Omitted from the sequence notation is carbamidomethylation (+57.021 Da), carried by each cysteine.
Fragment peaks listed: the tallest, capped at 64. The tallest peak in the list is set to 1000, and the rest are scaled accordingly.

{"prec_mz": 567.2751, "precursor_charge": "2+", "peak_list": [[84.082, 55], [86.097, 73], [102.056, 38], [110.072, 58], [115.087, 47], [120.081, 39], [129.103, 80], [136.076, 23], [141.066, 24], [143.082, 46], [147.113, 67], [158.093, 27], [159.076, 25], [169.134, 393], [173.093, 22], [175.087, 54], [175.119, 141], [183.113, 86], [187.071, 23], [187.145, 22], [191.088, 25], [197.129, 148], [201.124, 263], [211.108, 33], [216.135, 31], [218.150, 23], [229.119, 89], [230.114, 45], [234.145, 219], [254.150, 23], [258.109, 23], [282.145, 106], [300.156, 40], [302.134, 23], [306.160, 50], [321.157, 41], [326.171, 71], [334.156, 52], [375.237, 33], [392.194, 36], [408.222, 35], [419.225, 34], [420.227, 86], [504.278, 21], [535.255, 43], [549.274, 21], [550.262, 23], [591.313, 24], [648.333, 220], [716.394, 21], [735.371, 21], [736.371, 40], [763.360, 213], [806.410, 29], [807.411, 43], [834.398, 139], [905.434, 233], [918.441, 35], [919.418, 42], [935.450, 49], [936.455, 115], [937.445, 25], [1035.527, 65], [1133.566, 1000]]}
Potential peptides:
1. EVAADGSESIR (99%)
Elemental formula: C45H76N14O20 | Error: -0.3 ppm | Share of listed intensity explained: 32% | Organism: Streptomyces rimosus | Residues whose order the peaks leave open: E1-V2, S9-I10
Peaks accounted for:
201.124  a2
905.434  y9
648.333  y6
763.360  y7
175.119  y1
834.398  y8
282.145  b3-H2O
229.119  b2
86.097  imm(L/I)
300.156  b3
102.056  a1
211.108  b2-H2O
375.237  y3
158.093  y1-NH3
591.313  y5
258.109  int AAD
504.278  y4

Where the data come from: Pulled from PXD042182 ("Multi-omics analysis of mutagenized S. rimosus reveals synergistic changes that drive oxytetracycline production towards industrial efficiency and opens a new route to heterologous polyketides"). The sample was prepared from Streptomyces rimosus subsp. rimosus. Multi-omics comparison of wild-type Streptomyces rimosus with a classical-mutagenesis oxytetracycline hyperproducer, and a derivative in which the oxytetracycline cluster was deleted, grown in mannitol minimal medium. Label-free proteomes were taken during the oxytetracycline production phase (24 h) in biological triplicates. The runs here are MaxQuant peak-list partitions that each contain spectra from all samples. Recorded for this sample: material: cells. The proteins were cleaved with trypsin. The experiment used Q Exactive HF as its mass spectrometer. Processing: isotope clusters collapsed and converted to charge 1; other peaks left as measured.